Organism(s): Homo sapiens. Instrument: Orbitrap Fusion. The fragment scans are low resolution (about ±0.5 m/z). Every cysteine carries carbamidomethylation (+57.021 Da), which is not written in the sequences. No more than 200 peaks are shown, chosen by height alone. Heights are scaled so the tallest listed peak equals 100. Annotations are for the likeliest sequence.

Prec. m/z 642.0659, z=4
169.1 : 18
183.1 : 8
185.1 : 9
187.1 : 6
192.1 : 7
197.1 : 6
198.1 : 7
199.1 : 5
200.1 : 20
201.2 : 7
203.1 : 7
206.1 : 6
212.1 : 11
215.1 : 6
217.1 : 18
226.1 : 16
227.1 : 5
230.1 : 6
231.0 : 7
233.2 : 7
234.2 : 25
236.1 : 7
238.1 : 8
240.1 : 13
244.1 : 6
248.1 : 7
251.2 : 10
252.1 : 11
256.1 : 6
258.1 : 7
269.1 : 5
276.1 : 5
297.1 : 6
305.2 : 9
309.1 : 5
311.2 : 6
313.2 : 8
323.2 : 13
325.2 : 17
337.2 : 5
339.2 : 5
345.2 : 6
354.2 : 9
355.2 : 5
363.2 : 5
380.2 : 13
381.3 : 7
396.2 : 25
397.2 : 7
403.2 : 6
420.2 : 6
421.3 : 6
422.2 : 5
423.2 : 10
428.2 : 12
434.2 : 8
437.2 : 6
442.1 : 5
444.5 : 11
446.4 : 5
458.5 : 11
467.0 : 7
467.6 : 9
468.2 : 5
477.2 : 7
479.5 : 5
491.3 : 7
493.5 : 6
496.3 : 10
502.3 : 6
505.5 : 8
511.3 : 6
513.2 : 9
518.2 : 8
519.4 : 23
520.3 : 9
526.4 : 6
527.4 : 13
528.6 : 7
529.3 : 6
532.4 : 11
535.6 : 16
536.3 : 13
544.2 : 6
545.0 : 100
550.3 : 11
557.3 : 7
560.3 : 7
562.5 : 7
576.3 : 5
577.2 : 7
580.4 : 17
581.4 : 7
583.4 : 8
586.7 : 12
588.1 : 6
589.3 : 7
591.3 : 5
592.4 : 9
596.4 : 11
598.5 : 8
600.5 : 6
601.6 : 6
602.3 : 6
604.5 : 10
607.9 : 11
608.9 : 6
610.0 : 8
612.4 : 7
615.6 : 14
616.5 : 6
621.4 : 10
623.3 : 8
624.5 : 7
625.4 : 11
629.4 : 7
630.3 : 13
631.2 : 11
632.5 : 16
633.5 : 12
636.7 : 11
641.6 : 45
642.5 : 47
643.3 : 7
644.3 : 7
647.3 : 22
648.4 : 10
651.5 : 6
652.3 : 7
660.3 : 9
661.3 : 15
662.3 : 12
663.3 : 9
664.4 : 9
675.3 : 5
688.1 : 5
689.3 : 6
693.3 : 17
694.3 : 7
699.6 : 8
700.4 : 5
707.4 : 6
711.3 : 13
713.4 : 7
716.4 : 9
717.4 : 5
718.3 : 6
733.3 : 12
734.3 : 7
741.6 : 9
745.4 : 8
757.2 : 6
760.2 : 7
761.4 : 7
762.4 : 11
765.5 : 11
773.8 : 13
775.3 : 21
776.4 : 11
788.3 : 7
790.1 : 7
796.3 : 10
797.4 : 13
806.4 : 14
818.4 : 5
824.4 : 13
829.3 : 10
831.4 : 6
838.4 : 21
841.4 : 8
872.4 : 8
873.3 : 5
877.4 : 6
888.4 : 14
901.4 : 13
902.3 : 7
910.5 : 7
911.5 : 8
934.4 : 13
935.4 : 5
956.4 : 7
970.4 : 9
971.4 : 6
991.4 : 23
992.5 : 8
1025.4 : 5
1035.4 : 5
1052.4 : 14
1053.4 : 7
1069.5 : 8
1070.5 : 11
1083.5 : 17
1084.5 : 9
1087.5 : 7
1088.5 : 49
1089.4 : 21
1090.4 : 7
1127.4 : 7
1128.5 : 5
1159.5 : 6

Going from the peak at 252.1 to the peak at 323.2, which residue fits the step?
Here the gap is 71.1, a match for alanine (A) with its residue mass of 71.0.

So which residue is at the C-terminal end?
K = lysine.

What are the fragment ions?
y2	212.1
y4	396.2
y5	532.4
y6	661.3
y7	776.4
y8	877.4
y9	934.4
y10	991.4
y11	1088.5
y11^2	545.0
y12	1159.5
y12^2	580.4
y18^2	911.5
b2	252.1
b3	323.2
b4	420.2
b6	647.3
b8	872.4
y11-H2O	1070.5
b6-NH3	630.3
b10-H3PO4	1069.5
y4+i	397.2
b6+i	648.4
b8+i	873.3
y9+i	935.4
y10+i	992.5
y11+i	1089.4

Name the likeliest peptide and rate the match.
1. DK[Label:13C(6)15N(2)]APVQPQQS[Phospho]PAAAPGGTDEK[Label:13C(6)15N(2)]PSGK[Label:13C(6)15N(2)] 0.99

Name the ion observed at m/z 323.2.
Peak m/z 323.2 -> b3: the first 3 residues (DKA), charge 1+.

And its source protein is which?
26S proteasome non-ATPase regulatory subunit 2 (PSMD2, Q13200), residues 7 to 31.